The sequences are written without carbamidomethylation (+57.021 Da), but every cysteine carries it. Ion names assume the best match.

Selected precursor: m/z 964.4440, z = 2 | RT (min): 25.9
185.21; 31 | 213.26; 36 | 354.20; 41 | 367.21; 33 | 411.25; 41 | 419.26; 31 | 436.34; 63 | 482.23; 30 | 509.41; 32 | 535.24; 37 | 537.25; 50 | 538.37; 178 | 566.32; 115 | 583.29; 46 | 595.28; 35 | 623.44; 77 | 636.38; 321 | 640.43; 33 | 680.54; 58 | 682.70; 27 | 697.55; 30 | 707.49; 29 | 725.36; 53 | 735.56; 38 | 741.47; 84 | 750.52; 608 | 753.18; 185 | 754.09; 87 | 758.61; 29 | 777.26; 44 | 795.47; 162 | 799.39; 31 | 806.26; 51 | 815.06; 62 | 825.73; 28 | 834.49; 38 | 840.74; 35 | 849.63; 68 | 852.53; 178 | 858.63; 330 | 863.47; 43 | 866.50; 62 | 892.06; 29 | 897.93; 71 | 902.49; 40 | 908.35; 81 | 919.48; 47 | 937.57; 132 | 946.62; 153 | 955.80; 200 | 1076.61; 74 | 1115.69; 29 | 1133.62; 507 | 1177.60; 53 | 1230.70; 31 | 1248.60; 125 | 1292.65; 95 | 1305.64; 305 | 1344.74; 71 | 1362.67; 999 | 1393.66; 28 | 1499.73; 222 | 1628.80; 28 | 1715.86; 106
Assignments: 436.34 (y(3)) | 535.24 (y(4)) | 636.38 (y(5)) | 866.50 (y(7)) | 1076.61 (y(9)) | 1133.62 (y(10)) | 1248.60 (y(11)) | 1305.64 (y(12)) | 1362.67 (y(13)) | 1499.73 (y(14)) | 750.52 (y(14)++) | 1628.80 (y(15)) | 815.06 (y(15)++) | 1715.86 (y(16)) | 858.63 (y(16)++) | 908.35 (y(17)++) | 213.26 (b(2)) | 566.32 (b(5)) | 623.44 (b(6)) | 680.54 (b(7)) | 795.47 (b(8)) | 852.53 (b(9)) | 1177.60 (b(12)) | 1292.65 (b(13)) | 1393.66 (b(14)) | 419.26 (y(3)-NH3) | 1115.69 (y(10)-H2O) | 1230.70 (y(11)-H2O) | 1344.74 (y(13)-H2O) | 741.47 (y(14)-H2O++) | 411.25 (b(4)-H2O) | 834.49 (b(9)-H2O) | 185.21 (a(2)) | 538.37 (a(5)) | 937.57 (a(10)) | 955.80 (precursor-H2O++)
Suggested sequence: IVSEHGGDGLPDDTVTCR (very high, 99%)
Chemical formula: C78H126N24O31S; Error: -0.4 ppm; Bond coverage: 14 of 17; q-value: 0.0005; Observed mass: 1926.873 Da; Residues the ladder does not order: L10-P11, T16-R18

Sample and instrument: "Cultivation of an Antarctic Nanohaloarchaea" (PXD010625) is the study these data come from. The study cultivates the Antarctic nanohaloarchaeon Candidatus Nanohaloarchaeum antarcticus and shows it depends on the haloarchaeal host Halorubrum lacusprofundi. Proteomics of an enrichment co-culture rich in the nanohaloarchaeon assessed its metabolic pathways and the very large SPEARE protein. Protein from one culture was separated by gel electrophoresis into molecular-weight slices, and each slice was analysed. Sample details: run type: fraction series; organism: Candidatus Nanohaloarchaeum antarcticus with Halorubrum lacusprofundi (enrichment co-culture); material: cells (whole cell protein extract); extract: SDS-PAGE gel slice, in-gel trypsin digest; fraction: gel slice 175-315 kDa. Protease: trypsin. Analysis was carried out on Orbitrap Fusion Lumos. MS2 resolution: low (0.5 m/z tolerance).